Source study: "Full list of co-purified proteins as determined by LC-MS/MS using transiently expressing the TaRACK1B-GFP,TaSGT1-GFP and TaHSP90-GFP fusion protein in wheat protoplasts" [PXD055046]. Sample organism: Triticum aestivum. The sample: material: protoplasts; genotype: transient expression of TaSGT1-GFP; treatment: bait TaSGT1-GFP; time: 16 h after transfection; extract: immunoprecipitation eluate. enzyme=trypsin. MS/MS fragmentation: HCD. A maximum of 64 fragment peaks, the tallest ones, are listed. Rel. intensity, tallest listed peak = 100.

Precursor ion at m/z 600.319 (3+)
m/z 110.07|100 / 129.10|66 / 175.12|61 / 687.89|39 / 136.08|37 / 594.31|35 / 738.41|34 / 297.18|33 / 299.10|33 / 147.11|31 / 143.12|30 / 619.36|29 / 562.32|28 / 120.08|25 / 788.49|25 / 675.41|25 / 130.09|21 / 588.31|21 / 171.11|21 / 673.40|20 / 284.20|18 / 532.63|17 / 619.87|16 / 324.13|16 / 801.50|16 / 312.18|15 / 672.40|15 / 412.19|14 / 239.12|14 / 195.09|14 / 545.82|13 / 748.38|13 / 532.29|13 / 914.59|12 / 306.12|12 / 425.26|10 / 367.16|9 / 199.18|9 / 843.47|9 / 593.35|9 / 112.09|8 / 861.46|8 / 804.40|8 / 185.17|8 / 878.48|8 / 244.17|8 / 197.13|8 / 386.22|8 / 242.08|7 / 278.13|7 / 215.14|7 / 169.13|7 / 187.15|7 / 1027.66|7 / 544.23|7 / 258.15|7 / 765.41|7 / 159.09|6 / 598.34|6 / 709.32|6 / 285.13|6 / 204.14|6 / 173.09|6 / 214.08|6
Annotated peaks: 175.12: y1; 593.35: y4; 297.18: y4^2+; 765.41: y6; 878.48: y7; 545.82: y9^2+; 619.36: y10^2+; 687.89: y11^2+; 738.41: y12^2+; 324.13: b3; 709.32: b6; 748.38: y6-NH3; 861.46: y7-NH3; 306.12: b3-H2O; 544.23: b5-H2O; 804.40: b14-NH3^2+; 594.31: prec-H2O^3+; 143.12: int(IG-CO); 171.11: int(IG); 195.09: int(GH); 239.12: int(HT); 285.13: int(HF); 110.07: Imm-H; 112.09: Imm-R-NH3; 120.08: Imm-F; 136.08: Imm-Y
Suggested sequence: EGHTHFLVIGDVYRR
Reliability: 0.99
Runners-up: none found
Calculated monoisotopic mass: 1797.9275 Da; Intensity explained: 52%; Bonds covered: 8 of 14; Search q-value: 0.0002; Stretches of unproven order: E1-H3, L7-V8, G10-D11, V12-R14